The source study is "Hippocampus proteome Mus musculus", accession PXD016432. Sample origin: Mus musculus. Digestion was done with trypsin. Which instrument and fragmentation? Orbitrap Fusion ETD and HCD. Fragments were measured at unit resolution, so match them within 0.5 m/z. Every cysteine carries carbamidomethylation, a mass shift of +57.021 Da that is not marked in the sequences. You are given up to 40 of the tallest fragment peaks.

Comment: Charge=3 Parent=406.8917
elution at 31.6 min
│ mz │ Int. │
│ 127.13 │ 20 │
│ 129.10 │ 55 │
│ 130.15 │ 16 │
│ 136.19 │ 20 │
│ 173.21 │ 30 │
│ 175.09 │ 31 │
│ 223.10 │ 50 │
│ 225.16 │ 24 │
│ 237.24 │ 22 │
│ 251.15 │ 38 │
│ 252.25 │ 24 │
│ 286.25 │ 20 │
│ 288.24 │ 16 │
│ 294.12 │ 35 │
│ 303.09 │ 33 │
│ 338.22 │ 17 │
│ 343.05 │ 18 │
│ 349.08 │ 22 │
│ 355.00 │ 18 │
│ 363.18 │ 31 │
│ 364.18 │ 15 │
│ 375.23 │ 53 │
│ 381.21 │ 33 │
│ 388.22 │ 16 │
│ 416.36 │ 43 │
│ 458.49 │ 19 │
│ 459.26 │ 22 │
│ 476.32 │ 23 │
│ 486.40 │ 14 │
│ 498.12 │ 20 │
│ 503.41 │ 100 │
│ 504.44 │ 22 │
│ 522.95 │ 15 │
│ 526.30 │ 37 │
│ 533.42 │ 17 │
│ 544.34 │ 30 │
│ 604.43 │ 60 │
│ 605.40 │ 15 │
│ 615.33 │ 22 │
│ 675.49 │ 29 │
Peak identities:
416.36	y3
503.41	y4
604.43	y5
675.49	y6
338.22	y6++
294.12	b2
381.21	b3
544.34	b4
615.33	b5
286.25	y2-NH3
486.40	y4-NH3
522.95	y9-H2O++
526.30	b4-H2O
129.10	a1 or y1-H2O
303.09	y5++ or y2
136.19	imm. Y
504.44	y4 isotope
605.40	y5 isotope
Best candidate: (carb)-LHSYATSIRK (90%)
Molecular formula: C53H87N17O16 | Theoretical neutral mass: 1217.6517 Da | Share of listed intensity explained: 52% | Backbone bonds with an ion: 6 of 9 | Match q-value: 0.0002 | Protein match: Isocitrate dehydrogenase [NAD] subunit gamma 1, mitochondrial (Idh3g, P70404) | Location: 341-350 | Measured neutral mass: 1217.653 Da